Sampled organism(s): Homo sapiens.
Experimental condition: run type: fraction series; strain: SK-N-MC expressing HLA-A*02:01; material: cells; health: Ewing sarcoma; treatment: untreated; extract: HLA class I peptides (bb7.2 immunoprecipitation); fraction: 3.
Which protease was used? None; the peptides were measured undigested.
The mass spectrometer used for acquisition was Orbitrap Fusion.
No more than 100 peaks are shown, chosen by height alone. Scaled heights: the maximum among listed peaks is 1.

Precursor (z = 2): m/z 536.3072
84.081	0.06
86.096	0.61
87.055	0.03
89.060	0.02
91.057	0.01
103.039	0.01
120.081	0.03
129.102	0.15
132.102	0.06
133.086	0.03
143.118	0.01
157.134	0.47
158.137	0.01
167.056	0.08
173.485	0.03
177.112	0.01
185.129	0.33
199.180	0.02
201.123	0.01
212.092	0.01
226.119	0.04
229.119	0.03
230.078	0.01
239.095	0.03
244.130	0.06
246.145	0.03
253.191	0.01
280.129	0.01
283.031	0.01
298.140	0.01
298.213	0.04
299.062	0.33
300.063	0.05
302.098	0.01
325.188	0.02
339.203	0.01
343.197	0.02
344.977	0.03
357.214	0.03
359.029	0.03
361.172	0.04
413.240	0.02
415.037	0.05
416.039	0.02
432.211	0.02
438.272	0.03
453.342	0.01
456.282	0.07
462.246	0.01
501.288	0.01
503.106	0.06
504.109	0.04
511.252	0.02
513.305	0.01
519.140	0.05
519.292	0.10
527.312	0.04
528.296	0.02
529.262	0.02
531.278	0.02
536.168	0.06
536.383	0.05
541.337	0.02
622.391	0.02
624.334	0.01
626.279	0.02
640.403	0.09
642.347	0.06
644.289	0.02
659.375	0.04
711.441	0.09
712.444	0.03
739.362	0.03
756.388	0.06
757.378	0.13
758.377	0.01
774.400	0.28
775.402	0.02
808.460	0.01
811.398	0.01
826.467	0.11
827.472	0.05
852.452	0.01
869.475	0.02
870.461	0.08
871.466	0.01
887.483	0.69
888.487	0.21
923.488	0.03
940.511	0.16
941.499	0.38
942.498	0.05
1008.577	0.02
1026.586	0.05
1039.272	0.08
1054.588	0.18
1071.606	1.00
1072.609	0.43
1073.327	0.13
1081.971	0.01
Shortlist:
  ALLDKVADNL, high
Formula: C47H82N12O16 | Calculated mass: 1070.5972 Da | Bond coverage: 8 of 9 | Source protein: Interleukin enhancer-binding factor 3 (ILF3, Q12906) | Protein's organism: Homo sapiens
Fragment annotation: 132.102 is y1; 246.145 is y2; 361.172 is y3; 432.211 is y4; 531.278 is y5; 659.375 is y6; 774.400 is y7; 887.483 is y8; 185.129 is b2; 298.213 is b3; 413.240 is b4; 541.337 is b5; 640.403 is b6; 711.441 is b7; 826.467 is b8; 940.511 is b9; 229.119 is y2-NH3; 642.347 is y6-NH3; 756.388 is y7-H2O; 757.378 is y7-NH3; 869.475 is y8-H2O; 870.461 is y8-NH3; 622.391 is b6-H2O; 808.460 is b8-H2O; 923.488 is b9-NH3; 462.246 is b9-NH3²⁺; 157.134 is a2; 1071.606 is parent; 230.078 is int. DN; 244.130 is int. DK; 343.197 is int. DKV; 357.214 is int. LDK; 456.282 is int. LDKV; 84.081 is imm. K-NH3; 86.096 is imm. L/I; 87.055 is imm. N; 158.137 is a2 iso1; 712.444 is b7 iso1; 758.377 is y7-NH3 iso1; 775.402 is y7 iso1; 827.472 is b8 iso1; 871.466 is y8-NH3 iso1; 888.487 is y8 iso1; 1072.609 is parent iso1